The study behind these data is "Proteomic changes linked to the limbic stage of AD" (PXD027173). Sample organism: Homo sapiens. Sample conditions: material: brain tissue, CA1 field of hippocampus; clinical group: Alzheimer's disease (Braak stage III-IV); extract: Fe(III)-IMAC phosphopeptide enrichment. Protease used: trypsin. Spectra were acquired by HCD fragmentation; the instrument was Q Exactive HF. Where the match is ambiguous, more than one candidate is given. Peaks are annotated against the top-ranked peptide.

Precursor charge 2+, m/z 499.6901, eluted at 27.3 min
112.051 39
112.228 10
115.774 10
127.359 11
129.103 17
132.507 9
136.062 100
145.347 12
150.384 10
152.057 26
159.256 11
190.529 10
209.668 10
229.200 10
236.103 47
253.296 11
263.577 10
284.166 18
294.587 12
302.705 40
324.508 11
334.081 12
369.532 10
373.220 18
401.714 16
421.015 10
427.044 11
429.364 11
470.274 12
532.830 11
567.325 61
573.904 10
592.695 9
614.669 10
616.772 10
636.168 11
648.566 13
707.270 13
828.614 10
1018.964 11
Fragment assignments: 284.17 y5^2, 334.08 b3-98, 373.22 y3, 470.27 y4, 567.33 y5
Putative IDs:
  S[Phospho]PS[Phospho]PPPTR (prob. 0.90)
Calculated monoisotopic mass: 997.3671 Da | Bond coverage: 3 of 7 | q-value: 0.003 | Protein match: Serine/arginine repetitive matrix protein 1 (SRRM1, Q8IYB3) | Protein positions: 549-556 | Species: Homo sapiens | Measured neutral mass: 997.366 Da